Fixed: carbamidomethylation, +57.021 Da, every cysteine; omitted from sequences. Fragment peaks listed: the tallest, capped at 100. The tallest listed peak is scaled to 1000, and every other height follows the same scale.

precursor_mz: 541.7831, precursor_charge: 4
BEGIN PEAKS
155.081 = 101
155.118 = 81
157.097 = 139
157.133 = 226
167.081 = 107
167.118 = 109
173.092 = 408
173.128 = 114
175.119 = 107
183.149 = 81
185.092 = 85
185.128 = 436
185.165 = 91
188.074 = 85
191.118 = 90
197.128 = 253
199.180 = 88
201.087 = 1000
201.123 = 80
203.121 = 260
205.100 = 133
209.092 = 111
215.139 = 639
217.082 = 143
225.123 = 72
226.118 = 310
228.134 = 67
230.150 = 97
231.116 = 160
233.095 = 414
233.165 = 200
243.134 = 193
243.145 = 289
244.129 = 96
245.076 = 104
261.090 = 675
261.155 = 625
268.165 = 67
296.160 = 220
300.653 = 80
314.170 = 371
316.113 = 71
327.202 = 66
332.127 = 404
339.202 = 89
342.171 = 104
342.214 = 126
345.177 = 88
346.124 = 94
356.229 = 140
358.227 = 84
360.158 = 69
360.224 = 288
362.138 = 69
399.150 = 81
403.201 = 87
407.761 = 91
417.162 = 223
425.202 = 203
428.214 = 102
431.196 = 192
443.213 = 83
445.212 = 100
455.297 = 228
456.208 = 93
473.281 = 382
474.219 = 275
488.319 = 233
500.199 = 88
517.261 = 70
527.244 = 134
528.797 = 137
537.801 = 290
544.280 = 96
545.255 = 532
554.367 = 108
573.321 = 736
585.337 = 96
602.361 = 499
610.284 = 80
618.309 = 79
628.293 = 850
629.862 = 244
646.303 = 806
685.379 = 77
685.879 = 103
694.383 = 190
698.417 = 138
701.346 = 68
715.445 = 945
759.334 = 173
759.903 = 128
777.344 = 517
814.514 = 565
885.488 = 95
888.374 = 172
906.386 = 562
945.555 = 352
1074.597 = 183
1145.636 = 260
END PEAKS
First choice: KTDEATMEIAEMVLNKVNK, 99%
Formula: C91H158N24O32S2
Calculated mass: 2163.0915 Da
Intensity explained: 84%
Protein's organism: Roseburia intestinalis
Neutral mass: 2163.103 Da
Order not fixed by the main ion series: K1-T2, N18-K19
Explained peaks: 261.155 is y2, 360.224 is y3, 488.319 is y4, 602.361 is y5, 715.445 is y6, 358.227 is y6++, 814.514 is y7, 407.761 is y7++, 945.555 is y8, 473.281 is y8++, 1074.597 is y9, 537.801 is y9++, 1145.636 is y10, 573.321 is y10++, 629.862 is y11++, 694.383 is y12++, 759.903 is y13++, 230.150 is b2, 345.177 is b3, 173.092 is b3++, 474.219 is b4, 545.255 is b5, 646.303 is b6, 777.344 is b7, 906.386 is b8, 610.284 is b11++, 243.145 is y2-H2O, 244.129 is y2-NH3, 342.214 is y3-H2O, 585.337 is y5-NH3, 698.417 is y6-NH3, 528.797 is y9-H2O++, 685.379 is y12-H2O++, 456.208 is b4-H2O, 527.244 is b5-H2O, 628.293 is b6-H2O, 759.334 is b7-H2O, 888.374 is b8-H2O, 517.261 is a5, 618.309 is a6, 157.133 is internal-IA-CO, 185.128 is internal-IA, 201.087 is internal-EA, 203.121 is internal-MV-CO, 205.100 is internal-TM-CO, 215.139 is internal-EI-CO, 217.082 is internal-TD, 225.123 is internal-EI-H2O, 228.134 is internal-LN, 231.116 is internal-MV, 233.095 is internal-TM, 243.134 is internal-EI, 245.076 is internal-DE, 261.090 is internal-ME, 296.160 is internal-EIA-H2O, 314.170 is internal-EIA, 316.113 is internal-DEA, 327.202 is internal-VLN, 332.127 is internal-AEM, 346.124 is internal-TDE, 356.229 is internal-LNK, 360.158 is internal-EMV, 362.138 is internal-TME, 417.162 is internal-TDEA, 431.196 is internal-AEMV, 443.213 is internal-EIAE, 445.212 is internal-MEIA, 455.297 is internal-VLNK, 685.879 is y12-H2O++ 13C

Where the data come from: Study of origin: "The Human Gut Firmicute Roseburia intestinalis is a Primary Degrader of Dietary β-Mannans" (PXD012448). Material from Roseburia intestinalis L1-82 was analysed. Recorded for this sample: strain: L1-82; genome: PRJNA30005; medium: YCFA with 0.5% glucose; time: mid-exponential phase. Protein cleavage by trypsin. Run on Q Exactive, fragmented with HCD.